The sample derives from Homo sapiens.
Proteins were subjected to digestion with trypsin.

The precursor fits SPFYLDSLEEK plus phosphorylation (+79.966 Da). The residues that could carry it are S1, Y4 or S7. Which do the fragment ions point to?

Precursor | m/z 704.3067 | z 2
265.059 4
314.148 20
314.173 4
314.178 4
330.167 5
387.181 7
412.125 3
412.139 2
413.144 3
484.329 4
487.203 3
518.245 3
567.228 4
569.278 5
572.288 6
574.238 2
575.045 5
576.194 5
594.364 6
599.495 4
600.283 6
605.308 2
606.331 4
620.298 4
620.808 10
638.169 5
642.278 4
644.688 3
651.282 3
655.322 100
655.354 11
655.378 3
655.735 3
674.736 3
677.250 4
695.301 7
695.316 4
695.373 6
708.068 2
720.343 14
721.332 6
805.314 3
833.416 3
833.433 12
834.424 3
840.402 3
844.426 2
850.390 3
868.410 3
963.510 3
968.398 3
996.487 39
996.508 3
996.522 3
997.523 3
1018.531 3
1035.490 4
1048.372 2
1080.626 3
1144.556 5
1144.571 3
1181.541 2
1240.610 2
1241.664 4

ion(s): y9 2+ at 572.288, y10 2+ at 620.808 and y8 at 996.487 | fits: S1 | does not fit: Y4. The fragment evidence, y6 at 720.343, y7 at 833.433 and y8 at 996.487, agrees with S1 but not with S7. The location is S1: S(+79.97)PFYLDSLEEK.

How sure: 99%
Annotated peaks: y5 at 605.308 | y6 at 720.343 | y7 at 833.433 | y8 at 996.487 | y9 2+ at 572.288 | y10 at 1240.610 | y10 2+ at 620.808 | b2 at 265.059 | b3 at 412.125 | y3-H2O at 387.181 | b3-H3PO4 at 314.148 | precursor-H3PO4 2+ at 655.322 | precursor-H2O 2+ at 695.301 | SLE internal at 330.167